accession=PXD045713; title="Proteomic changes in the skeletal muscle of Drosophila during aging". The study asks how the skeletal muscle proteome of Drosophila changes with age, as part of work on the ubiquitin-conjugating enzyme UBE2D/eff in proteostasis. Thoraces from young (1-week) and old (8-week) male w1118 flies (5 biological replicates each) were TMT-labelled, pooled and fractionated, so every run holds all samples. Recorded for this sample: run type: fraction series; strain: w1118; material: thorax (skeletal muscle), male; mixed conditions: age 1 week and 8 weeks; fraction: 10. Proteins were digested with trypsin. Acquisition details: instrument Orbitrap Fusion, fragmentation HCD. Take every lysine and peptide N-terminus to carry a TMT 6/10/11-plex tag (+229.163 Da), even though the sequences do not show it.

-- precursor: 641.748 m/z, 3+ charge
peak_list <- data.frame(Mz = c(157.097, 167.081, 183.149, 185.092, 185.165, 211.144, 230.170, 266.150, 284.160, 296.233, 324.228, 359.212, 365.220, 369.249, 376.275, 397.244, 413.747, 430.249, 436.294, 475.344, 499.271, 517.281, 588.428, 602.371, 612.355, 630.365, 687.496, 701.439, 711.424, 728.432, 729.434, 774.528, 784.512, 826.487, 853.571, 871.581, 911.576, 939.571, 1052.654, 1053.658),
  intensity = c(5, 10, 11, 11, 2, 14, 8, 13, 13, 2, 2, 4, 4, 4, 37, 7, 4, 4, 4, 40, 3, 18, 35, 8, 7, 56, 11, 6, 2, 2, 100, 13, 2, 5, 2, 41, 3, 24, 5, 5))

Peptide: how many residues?
The peptide has 14 residues.

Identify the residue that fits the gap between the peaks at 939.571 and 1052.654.
The separation is 113.083, consistent with leucine or isoleucine (L/I) at residue mass 113.084.

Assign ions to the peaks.
376.275 y_1
475.344 y_2
588.428 y_3
687.496 y_4
774.528 y_5
871.581 y_6
436.294 y_6^2
359.212 b_1
430.249 b_2
517.281 b_3
630.365 b_4
729.434 b_5
826.487 b_6
939.571 b_7
1052.654 b_8
853.571 y_6-H2O
499.271 b_3-H2O
612.355 b_4-H2O
711.424 b_5-H2O
602.371 a_4
701.439 a_5
911.576 a_7
157.097 internal PS-CO
167.081 internal PS-H2O
183.149 internal PL-CO
185.092 internal PS
211.144 internal PL
266.150 internal PSV-H2O
284.160 internal PSV
324.228 internal PLI
397.244 internal SLVP
230.170 whole tag
1053.658 b_8 M+1

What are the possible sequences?
EASLVPLIPSVLVK (high)

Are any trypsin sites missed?
None present.